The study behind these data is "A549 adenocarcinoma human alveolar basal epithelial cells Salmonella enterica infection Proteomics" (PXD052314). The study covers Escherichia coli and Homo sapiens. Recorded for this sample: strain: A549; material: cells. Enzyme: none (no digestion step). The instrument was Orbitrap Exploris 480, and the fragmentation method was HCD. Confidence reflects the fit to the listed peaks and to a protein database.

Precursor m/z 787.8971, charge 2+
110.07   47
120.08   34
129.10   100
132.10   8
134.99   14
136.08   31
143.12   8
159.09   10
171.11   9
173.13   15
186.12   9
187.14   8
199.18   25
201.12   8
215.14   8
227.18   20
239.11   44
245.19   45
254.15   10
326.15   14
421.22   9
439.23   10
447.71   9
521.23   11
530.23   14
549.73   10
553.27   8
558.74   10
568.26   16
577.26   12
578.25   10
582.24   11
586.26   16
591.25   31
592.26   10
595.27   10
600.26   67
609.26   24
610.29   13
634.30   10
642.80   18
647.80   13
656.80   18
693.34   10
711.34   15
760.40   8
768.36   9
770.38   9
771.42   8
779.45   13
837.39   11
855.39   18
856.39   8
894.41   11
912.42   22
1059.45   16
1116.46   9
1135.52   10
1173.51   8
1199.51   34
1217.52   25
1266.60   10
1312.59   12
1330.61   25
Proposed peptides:
#1 THSLGGGTGSGM(ox)GTLLI (confidence 50%)
#2 THSLGGGTGSGM(ox)GTLLL (confidence 50%)
Precursor neutral mass: 1573.780 Da
Assigned peaks, assuming the first: 132.10 [y1 +I] | 245.19 [y2 +L] | 239.11 [b2 +TH] | 326.15 [b3 +S] | 439.23 [b4 +L] | 553.27 [b6 +GG] | 711.34 [b8 +GT] | 768.36 [b9 +G] | 855.39 [b10 +S] | 912.42 [b11 +G] | 1059.45 [b12 +M(ox)] | 530.23 [b12²⁺] | 1116.46 [b13 +G] | 558.74 [b13²⁺] | 1217.52 [b14 +T] | 609.26 [b14²⁺] | 1330.61 [b15 +L] | 227.18 [y2-H2O] | 421.22 [b4-H2O] | 837.39 [b10-H2O] | 894.41 [b11-H2O] | 447.71 [b11-H2O²⁺] | 521.23 [b12-H2O²⁺] | 549.73 [b13-H2O²⁺] | 1199.51 [b14-H2O] | 600.26 [b14-H2O²⁺] | 1266.60 [b15-CH4SO] | 1312.59 [b15-H2O] | 656.80 [b15-H2O²⁺] | 143.12 [internal-LG-CO] | 171.11 [internal-LG] | 173.13 [internal-SL-CO] | 187.14 [internal-TL-CO] | 201.12 [internal-SL] | 215.14 [internal-TL] | 110.07 [immonium H]